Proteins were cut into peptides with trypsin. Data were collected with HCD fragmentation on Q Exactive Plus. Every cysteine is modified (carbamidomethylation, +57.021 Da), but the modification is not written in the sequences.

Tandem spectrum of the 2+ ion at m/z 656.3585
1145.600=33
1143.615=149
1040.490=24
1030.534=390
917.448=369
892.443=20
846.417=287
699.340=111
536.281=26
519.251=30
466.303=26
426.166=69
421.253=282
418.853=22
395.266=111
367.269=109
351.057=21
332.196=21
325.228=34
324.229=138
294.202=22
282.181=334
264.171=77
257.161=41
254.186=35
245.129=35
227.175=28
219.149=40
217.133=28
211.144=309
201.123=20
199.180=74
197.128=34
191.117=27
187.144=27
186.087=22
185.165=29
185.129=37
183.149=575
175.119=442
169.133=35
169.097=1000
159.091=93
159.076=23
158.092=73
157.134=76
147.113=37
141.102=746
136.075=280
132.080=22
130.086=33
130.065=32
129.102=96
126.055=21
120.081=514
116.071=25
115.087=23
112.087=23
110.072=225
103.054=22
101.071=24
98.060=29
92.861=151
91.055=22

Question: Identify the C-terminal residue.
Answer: Arginine [R].

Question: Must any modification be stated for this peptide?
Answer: The answer is no.

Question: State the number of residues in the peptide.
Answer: Number of residues: 11.

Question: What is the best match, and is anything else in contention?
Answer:
1. APILAFYDFVR, probability 99%

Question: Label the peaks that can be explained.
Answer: 112.087 [imm(R-NH3)]; 120.081 [imm(F)]; 136.075 [imm(Y)]; 141.102 [a2]; 157.134 [internal LA-CO]; 158.092 [y1-NH3]; 169.097 [b2]; 175.119 [y1]; 183.149 [internal PI-CO]; 185.129 [internal LA]; 199.180 [internal IL-CO]; 211.144 [internal PI]; 227.175 [internal IL]; 254.186 [a3]; 257.161 [y2-NH3]; 264.171 [b3-H2O]; 282.181 [b3]; 324.229 [internal PIL]; 332.196 [internal LAF]; 367.269 [a4]; 395.266 [b4]; 421.253 [y3]; 426.166 [internal FYD]; 466.303 [b5]; 519.251 [y4-NH3]; 536.281 [y4]; 699.340 [y5]; 846.417 [y6]; 917.448 [y7]; 1030.534 [y8]; 1143.615 [y9]

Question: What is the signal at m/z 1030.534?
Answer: m/z 1030.534 is due to y8, that is, the last 8 residues (LAFYDFVR), charge 1+.

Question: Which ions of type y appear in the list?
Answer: y1, y3, y4, y5, y6, y7, y8 and y9.

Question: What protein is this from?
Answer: Squalene synthase HpnC (hpnC, A0A3G8M0D5, Methylocystis rosea), residues 30 to 40.